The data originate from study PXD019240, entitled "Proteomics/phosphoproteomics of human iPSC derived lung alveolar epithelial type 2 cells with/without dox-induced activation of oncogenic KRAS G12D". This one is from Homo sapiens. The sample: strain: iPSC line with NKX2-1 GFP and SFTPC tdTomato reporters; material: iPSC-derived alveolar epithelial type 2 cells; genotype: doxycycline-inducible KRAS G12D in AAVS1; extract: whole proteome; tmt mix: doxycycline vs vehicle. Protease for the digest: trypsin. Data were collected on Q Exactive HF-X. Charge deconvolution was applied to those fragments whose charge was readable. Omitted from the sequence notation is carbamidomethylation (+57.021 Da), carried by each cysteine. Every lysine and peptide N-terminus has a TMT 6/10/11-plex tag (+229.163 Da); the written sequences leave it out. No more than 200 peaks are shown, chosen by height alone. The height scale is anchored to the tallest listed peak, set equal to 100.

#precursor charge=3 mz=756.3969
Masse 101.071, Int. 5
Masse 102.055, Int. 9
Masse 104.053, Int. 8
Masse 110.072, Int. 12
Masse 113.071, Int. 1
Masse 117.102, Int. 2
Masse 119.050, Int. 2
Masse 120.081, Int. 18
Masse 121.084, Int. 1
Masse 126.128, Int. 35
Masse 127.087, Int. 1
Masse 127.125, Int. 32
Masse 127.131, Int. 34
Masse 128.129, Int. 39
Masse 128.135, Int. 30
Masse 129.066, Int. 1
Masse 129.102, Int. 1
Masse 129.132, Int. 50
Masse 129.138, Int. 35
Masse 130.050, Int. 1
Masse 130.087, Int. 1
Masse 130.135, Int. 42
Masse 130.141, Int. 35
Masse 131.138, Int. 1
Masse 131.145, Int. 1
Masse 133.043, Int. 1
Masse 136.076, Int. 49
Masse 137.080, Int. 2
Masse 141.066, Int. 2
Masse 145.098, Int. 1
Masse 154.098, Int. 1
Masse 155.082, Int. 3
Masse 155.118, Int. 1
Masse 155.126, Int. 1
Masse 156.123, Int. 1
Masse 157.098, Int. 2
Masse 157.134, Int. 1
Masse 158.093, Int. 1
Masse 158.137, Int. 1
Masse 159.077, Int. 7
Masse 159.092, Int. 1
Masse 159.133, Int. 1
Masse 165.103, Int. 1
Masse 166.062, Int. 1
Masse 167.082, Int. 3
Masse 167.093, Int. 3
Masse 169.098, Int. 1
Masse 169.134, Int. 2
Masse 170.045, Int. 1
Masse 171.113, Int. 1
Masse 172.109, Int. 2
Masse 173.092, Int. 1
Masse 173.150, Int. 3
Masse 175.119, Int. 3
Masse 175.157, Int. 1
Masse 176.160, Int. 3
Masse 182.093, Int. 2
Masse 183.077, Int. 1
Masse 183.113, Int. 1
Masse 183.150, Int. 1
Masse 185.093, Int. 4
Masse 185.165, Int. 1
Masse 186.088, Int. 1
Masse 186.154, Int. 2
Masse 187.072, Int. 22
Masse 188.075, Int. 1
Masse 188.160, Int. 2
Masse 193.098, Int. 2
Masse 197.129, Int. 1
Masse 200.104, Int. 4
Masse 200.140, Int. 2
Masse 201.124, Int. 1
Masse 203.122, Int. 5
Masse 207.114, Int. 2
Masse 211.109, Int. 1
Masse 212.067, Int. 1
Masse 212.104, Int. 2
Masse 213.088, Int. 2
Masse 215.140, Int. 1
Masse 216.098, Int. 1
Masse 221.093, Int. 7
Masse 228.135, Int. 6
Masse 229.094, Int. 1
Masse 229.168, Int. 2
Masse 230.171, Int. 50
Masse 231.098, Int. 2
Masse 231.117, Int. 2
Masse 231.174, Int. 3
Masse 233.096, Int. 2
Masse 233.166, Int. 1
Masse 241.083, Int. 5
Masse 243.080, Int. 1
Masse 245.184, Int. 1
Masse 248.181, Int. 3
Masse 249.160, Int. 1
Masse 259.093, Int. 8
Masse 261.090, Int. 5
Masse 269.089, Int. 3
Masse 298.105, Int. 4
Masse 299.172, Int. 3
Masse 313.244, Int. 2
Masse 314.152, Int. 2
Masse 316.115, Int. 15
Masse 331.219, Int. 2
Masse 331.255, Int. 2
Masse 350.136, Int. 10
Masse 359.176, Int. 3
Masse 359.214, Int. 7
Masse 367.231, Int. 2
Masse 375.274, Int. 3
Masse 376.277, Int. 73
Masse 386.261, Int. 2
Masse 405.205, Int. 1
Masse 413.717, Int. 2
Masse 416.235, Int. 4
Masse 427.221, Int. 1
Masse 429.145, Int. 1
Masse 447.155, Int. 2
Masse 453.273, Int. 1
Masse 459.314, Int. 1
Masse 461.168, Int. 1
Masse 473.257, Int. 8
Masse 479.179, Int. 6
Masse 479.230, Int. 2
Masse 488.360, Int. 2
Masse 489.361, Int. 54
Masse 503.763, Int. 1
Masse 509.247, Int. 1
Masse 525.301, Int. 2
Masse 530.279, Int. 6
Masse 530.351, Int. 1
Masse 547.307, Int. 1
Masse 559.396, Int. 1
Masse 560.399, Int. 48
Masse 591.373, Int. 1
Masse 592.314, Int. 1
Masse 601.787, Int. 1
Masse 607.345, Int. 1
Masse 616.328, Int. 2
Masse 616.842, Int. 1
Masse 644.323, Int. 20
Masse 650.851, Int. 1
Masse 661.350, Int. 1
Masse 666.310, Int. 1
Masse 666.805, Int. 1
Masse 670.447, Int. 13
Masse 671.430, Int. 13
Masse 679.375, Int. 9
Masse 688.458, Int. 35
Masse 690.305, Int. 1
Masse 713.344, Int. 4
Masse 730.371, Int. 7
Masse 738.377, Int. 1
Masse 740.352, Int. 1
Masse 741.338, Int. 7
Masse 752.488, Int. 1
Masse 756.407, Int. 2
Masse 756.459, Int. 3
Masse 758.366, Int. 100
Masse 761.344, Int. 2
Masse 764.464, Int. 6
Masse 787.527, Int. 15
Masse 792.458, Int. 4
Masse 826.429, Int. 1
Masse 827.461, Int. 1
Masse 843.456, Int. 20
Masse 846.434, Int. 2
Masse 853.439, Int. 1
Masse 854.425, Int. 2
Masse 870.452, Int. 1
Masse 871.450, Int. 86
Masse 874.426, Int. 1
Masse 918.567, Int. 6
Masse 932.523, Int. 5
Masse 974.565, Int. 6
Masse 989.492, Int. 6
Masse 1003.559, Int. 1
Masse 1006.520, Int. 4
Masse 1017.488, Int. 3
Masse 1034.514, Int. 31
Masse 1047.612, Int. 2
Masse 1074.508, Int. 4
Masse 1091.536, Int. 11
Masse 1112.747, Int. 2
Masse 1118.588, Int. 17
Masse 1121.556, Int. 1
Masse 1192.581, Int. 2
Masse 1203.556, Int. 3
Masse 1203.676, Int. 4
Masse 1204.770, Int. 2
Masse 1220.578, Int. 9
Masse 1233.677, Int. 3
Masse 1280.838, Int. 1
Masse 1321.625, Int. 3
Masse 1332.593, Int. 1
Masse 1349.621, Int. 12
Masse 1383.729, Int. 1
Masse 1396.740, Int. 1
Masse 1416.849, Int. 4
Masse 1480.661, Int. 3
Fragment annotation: 101.07: imm Q | 102.06: imm E | 104.05: imm M | 126.13: reporter | 127.13: reporter | 127.13: reporter | 128.13: reporter | 128.14: reporter | 129.13: reporter | 129.14: reporter | 130.14: reporter | 130.14: reporter | 131.14: reporter | 131.15: reporter | 136.08: imm Y | 137.08: imm Y iso1 | 159.08: int(GE-CO) | 172.11: int(QA-CO) | 187.07: int(GE) | 188.08: int(GE) iso1 | 193.10: int(YG-CO) | 200.10: int(QA) | 200.14: int(NL-CO) | 203.12: int(MV-CO) | 221.09: int(YG) | 228.14: int(NL) | 229.09: int(NN) | 230.17: intact tag | 231.10: int(EE-CO) | 231.12: int(MV) | 231.17: intact tag iso1 | 233.10: int(EM-CO) | 241.08: int(EE-H2O) | 243.08: int(EM-H2O) | 245.18: y2^2 | 259.09: int(EE) | 261.09: int(EM) | 298.11: int(GEE-H2O) | 299.17: int(VQA) | 316.12: int(GEE) | 331.22: a1 | 350.14: int(YGE) | 359.18: int(MVQ) | 359.21: b1 | 376.28: y1 | 416.24: b2 | 447.16: int(GEEM) | 473.26: b3 | 479.18: int(YGEE) | 489.36: y2 | 530.28: b4 | 560.40: y3 | 616.33: a5 | 644.32: b5 | 670.45: y4-H2O | 671.43: y4-NH3 | 688.46: y4 | 730.37: a6 | 740.35: b6-H2O | 741.34: b6-NH3 | 758.37: b6 | 787.53: y5 | 843.46: a7 | 853.44: b7-H2O | 854.43: b7-NH3 | 871.45: b7 | 918.57: y6 | 1006.52: a8 | 1017.49: b8-NH3 | 1034.51: b8 | 1047.61: y7 | 1074.51: b9-NH3 | 1091.54: b9 | 1192.58: a10 | 1203.56: b10-NH3 | 1220.58: b10 | 1233.68: y9 | 1321.63: a11 | 1332.59: b11-NH3 | 1349.62: b11 | 1396.74: y10 | 1480.66: b12
Call: EGGGNNLYGEEMVQALK
Probability: 0.99
Modifications: only the fixed ones | Formula: C92[13C]8H161N23[15N]2O32S | Theoretical neutral mass: 2266.1669 Da | Precursor error: +0.9 ppm | Share of listed intensity explained: 83% | Cleavages seen: 16 of 16 | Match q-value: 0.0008 | Source protein: Glutathione synthetase (GSS, P48637) | Position in protein: 368-384 | Taxon: Homo sapiens | Observed mass: 2266.169 Da